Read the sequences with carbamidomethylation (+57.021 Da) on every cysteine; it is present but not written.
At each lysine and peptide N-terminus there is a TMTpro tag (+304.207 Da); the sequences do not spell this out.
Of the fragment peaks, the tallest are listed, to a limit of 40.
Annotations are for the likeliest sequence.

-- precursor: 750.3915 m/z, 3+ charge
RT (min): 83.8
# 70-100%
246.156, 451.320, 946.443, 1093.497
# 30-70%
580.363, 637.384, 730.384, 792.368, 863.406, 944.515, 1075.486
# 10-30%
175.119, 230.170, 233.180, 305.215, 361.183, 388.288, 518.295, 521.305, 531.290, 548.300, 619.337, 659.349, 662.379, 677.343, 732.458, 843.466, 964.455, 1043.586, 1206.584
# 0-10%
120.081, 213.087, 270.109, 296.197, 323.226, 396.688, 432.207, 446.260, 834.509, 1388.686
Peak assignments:
175.119: y1
246.156: y2
361.183: y3
531.290: y5
659.349: y6
730.384: y7
843.466: y8
944.515: y9
1043.586: y10
548.300: b2
677.343: b3
792.368: b4
863.406: b5
964.455: b6
1093.497: b7
1206.584: b8
946.443: b6-H2O
1075.486: b7-H2O
1388.686: b10-H2O
305.215: whole tag
Best hit: NEEDATELVTLAQAVN[Deamidated]AR (confidence 0.99)
Modifications: deamidation on N16
Calculated monoisotopic mass: 2248.1508 Da
Protein match: Ubiquitin-like modifier-activating enzyme 1 (Uba1, Q5U300)
Location: 351-368
Species: Rattus norvegicus
Observed mass: 2248.153 Da
Order not shown by the fragments: N1-E2, A14-V15

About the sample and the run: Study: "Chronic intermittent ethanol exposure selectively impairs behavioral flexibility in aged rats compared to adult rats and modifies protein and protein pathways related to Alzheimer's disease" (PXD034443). The sample analysed here came from Rattus norvegicus. Recorded for this sample: material: hippocampus; time: aged (70 weeks old at start); tmt mix: ethanol gavage and water gavage rats; fraction: 10. The proteins underwent trypsin digestion. Spectra were acquired on Q Exactive HF.